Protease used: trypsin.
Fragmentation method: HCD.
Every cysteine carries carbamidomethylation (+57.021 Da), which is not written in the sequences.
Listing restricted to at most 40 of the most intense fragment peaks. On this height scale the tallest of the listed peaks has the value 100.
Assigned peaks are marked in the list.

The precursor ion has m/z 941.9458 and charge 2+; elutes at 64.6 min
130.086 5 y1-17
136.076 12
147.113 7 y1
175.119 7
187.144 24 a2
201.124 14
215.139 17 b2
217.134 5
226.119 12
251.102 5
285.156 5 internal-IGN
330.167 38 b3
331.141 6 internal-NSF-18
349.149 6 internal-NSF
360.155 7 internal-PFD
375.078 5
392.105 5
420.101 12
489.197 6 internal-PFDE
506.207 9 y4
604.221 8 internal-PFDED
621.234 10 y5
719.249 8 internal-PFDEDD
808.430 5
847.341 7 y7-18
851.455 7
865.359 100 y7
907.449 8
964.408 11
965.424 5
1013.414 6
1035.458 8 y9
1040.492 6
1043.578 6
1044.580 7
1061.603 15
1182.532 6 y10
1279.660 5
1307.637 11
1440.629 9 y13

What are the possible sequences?
TLDIGNSFAVPFDEDDK (99%)

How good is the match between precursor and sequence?
From the calculated m/z, 941.9389, an error of +7.3 ppm follows.

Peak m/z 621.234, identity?
mz=621.234; ion=y5; description=the last 5 residues (DEDDK), charge 1+

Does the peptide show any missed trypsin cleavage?
No, none.